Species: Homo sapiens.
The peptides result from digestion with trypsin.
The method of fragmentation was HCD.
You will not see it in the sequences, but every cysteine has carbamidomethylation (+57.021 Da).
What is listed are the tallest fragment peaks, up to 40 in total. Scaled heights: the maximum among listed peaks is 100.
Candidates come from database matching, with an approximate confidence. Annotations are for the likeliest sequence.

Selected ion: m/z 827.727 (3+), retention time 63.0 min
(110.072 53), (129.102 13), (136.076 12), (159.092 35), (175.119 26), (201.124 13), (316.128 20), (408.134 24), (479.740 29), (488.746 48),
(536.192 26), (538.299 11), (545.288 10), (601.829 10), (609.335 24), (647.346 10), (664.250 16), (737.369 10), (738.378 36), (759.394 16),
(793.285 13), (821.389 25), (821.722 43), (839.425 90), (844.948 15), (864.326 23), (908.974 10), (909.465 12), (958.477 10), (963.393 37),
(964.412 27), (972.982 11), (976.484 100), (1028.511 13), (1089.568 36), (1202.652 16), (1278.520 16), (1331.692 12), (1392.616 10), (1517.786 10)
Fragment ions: y(1) 175.12, y(4) 538.30, y(5) 609.34, y(6) 738.38, y(7) 839.43, y(8) 976.48, y(8)²⁺ 488.75, y(9) 1089.57, y(9)²⁺ 545.29, y(10) 1202.65, y(10)²⁺ 601.83, y(11) 1331.69, y(12) 1517.79, y(12)²⁺ 759.39, y(18)³⁺ 737.37, y(8)-H2O 958.48, y(8)-H2O²⁺ 479.74, y(17)-NH3²⁺ 1028.51, precursor-H2O³⁺ 821.72, internal WE 316.13, imm H 110.07, imm Y 136.08, imm W 159.09
Suggested sequence: (pyro)-QCHQQEAVWELLHTEASYIR (prob. 99%)
PTMs: cyclisation to pyroglutamate on the N-terminus | Explained intensity: 69% | Backbone bonds with an ion: 11 of 19 | Species: Homo sapiens | Residues whose order the peaks leave open: Q1-C2, H3-V8, S17-I19